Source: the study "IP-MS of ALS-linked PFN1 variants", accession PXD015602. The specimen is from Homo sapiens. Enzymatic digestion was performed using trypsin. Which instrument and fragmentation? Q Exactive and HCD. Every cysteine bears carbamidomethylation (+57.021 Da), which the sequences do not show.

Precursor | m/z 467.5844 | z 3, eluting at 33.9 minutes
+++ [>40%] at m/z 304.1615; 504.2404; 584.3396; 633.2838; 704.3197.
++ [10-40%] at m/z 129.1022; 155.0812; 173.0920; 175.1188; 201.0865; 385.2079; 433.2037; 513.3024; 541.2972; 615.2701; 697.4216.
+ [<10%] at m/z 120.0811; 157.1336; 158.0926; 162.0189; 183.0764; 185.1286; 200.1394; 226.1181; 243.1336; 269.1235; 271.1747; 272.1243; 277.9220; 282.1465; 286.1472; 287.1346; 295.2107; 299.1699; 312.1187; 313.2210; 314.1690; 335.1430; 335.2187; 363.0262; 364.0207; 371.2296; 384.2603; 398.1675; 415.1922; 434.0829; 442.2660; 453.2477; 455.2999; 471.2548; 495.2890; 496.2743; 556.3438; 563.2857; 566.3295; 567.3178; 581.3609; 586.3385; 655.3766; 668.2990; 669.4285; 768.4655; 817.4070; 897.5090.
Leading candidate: AKLEAAIAEAEER (confident, 98%)
Mods: none
Formula: C59H101N17O22
Precursor error: +0.5 ppm
Intensity explained: 84%
Bond coverage: 11 of 12
From protein: Keratin, type II cytoskeletal 7 (KRT7, P08729)
Residues: 330-342
Residues the ladder does not order: A1-K2
Assigned peaks:
157.1336	int(AI-CO)
158.0926	y1-NH3
173.0920	int(EA-CO)
175.1188	y1
183.0764	int(EA-H2O)
185.1286	int(AI)
200.1394	b2
201.0865	int(EA)
243.1336	int(LE)
272.1243	int(EAA)
286.1472	y2-H2O
287.1346	y2-NH3
295.2107	b3-H2O
304.1615	y2
313.2210	b3
314.1690	int(LEA)
371.2296	int(KLE)
385.2079	int(LEAA)
415.1922	y3-H2O
433.2037	y3
442.2660	b4
495.2890	b5-H2O
496.2743	b5-NH3
504.2404	y4
513.3024	b5
556.3438	a6
566.3295	b6-H2O
567.3178	b6-NH3
584.3396	b6
615.2701	y5-H2O
633.2838	y5
669.4285	a7
697.4216	b7
704.3197	y6
768.4655	b8
817.4070	y7
897.5090	b9